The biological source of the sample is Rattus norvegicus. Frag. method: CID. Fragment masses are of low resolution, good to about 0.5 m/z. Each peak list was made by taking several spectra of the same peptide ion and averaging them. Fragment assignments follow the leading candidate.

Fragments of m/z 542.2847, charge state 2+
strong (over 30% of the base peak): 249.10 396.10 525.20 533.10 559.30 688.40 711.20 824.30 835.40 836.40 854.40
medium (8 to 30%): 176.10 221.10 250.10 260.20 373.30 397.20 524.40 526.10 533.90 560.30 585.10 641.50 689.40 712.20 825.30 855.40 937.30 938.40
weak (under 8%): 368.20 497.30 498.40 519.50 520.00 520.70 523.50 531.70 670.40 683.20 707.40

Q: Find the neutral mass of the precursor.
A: By the relation M = (m/z − 1.00728) × 2, M is 1082.555 Da.

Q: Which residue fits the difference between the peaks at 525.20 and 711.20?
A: It works out to 186.00, which fits tryptophan (W) (residue mass 186.08).

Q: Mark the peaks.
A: 221.10 is a2; 249.10 is b2; 260.20 is y2; 368.20 is a3; 373.30 is y3; 396.10 is b3; 397.20 is b3+i; 497.30 is a4; 525.20 is b4; 526.10 is b4+i; 533.10 is prec-H2O(2+); 559.30 is y4; 560.30 is y4+i; 670.40 is y5-H2O; 683.20 is a5; 688.40 is y5; 689.40 is y5+i; 711.20 is b5; 712.20 is b5+i; 824.30 is b6; 825.30 is b6+i; 835.40 is y6; 836.40 is y6+i; 937.30 is b7; 938.40 is b7+i

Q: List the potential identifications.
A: Q[Gln->pyro-Glu]HFEWLLK
How sure: 99%
Competing matches: none in contention

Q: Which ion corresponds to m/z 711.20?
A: The peak at m/z 711.20 is assigned to b5, which represents the first 5 residues (QHFEW), charge 1+.